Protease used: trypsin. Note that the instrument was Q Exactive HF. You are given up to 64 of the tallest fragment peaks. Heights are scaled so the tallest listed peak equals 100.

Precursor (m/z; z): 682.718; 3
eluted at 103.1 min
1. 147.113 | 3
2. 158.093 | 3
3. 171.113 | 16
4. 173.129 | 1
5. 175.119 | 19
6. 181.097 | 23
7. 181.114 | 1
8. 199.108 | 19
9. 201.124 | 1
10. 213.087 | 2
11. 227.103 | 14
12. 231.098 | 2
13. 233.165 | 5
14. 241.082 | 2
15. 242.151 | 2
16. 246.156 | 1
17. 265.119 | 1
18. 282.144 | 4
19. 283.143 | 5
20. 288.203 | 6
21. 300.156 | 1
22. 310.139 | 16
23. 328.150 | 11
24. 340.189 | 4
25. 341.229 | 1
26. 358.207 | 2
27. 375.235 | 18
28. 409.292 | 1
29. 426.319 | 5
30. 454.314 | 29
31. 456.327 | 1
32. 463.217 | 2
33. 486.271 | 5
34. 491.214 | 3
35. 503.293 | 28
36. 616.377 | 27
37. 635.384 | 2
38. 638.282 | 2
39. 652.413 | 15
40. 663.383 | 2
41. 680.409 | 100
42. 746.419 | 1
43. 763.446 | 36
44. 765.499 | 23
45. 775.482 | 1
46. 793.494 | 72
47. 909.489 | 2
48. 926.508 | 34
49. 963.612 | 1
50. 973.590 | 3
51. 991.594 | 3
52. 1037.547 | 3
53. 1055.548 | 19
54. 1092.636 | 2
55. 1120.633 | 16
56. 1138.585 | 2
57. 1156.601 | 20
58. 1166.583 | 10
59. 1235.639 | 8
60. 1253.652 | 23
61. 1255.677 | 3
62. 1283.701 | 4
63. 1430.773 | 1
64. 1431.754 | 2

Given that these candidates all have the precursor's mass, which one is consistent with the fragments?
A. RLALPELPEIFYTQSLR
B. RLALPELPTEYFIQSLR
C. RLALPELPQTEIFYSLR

B
Matches among the b and y ions: 10 for A, 18 for B and 9 for C.

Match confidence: 0.99
What each peak is: y1-NH3 158.093, int PT-CO 171.113, int SL-CO 173.129, y1 175.119, int PT-H2O 181.097, int PT 199.108, int SL 201.124, int TE-H2O 213.087, int PE 227.103, int TE 231.098, int IQ 242.151, y2 288.203, int PTE-H2O 310.139, int PTE 328.150, int LPE 340.189, b3 341.229, y3-NH3 358.207, y3 375.235, a4 426.319, b4 454.314, y4-NH3 486.271, int PTEY 491.214, y4 503.293, y5 616.377, int PTEYF 638.282, a6 652.413, b6-NH3 663.383, b6 680.409, y6-NH3 746.419, y6 763.446, a7 765.499, b7-H2O 775.482, b7 793.494, y7-NH3 909.489, y7 926.508, b9-H2O 973.590, b9 991.594, y8-H2O 1037.547, y8 1055.548, a10 1092.636, b10 1120.633, y9-H2O 1138.585, y9 1156.601, y10-H2O 1235.639, y10 1253.652, b11 1283.701, b12 1430.773